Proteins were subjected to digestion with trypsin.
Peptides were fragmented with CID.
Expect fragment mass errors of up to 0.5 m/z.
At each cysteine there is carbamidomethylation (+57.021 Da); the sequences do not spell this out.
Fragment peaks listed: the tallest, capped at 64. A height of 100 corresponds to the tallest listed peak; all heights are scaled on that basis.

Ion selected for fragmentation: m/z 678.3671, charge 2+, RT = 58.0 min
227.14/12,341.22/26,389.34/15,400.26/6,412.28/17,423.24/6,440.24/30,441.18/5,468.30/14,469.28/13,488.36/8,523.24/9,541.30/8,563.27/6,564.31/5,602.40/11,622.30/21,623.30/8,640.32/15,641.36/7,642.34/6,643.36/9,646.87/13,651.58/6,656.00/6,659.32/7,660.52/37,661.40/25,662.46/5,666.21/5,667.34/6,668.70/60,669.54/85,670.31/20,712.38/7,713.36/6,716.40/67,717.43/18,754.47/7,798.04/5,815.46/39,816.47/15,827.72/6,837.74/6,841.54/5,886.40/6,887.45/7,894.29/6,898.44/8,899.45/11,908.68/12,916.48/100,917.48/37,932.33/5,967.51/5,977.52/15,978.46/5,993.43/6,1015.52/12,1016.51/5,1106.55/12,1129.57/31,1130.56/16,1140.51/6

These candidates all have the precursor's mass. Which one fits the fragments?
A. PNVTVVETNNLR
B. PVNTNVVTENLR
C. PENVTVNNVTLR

C
The b and y ions that match come to 3 for A, 2 for B and 15 for C.

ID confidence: 99%
Fragment matches:
227.14 → b2
341.22 → b3
389.34 → y3
412.28 → a4
423.24 → b4-NH3
440.24 → b4
441.18 → b4 isotope
488.36 → y4
523.24 → b5-H2O
541.30 → b5
602.40 → y5
622.30 → b6-H2O
640.32 → b6
641.36 → b6 isotope
669.54 → parent-H2O²⁺
716.40 → y6
717.43 → y6 isotope
754.47 → b7
815.46 → y7
816.47 → y7 isotope
898.44 → y8-H2O
899.45 → y8-NH3
916.48 → y8
917.48 → y8 isotope
967.51 → b9
1015.52 → y9
1016.51 → y9 isotope
1129.57 → y10
1130.56 → y10 isotope